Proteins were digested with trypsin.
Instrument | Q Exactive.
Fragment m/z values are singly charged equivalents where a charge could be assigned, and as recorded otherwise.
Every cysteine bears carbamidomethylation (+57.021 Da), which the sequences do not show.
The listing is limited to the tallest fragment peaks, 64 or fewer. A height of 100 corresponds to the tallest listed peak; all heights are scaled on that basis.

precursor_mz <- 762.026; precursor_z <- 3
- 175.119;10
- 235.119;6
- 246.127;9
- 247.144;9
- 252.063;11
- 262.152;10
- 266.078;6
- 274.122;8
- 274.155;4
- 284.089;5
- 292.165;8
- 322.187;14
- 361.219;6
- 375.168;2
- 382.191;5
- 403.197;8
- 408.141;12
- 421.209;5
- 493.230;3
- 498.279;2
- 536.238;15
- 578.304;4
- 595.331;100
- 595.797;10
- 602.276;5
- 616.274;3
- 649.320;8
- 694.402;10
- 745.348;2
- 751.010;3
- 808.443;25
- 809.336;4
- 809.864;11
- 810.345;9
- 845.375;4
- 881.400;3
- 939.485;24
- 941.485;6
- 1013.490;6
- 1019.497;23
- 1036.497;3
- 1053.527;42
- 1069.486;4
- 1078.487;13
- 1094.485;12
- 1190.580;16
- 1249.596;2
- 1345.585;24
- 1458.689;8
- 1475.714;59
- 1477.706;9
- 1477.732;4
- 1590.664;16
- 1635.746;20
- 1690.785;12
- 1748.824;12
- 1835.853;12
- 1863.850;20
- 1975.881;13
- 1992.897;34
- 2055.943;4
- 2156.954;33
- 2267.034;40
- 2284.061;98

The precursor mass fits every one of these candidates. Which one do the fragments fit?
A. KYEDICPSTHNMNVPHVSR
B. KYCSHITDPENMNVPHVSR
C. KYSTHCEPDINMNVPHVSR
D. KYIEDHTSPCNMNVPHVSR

Answer: A
Tally of matched b and y ions: 26 for A, 16 for B, 16 for C and 18 for D.

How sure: 0.99
Marked peaks:
175.12,y1+
235.12,internal-PH
246.13,internal-IC-CO
262.15,y2+
274.12,internal-IC
274.16,b2-H2O+
292.17,b2+
361.22,y3+
403.20,b3-H2O+
408.14,internal-YED
421.21,b3+
498.28,y4+
536.24,b4+
578.30,y5-NH3+
595.33,y5+
595.80,y10++
616.27,b10++
649.32,b5+
694.40,y6+
808.44,y7+
809.86,y14-NH3++
845.38,b14++
939.49,y8+
1036.50,y9-NH3+
1053.53,y9+
1069.49,y18-H2O++
1078.49,y18++
1094.49,b9+
1190.58,y10+
1345.59,b11+
1458.69,y13-NH3+
1475.71,y13+
1590.66,b13+
1635.75,y14+
1748.82,y15+
1863.85,y16+
1975.88,y17-NH3+
1992.90,y17+
2284.06,parent+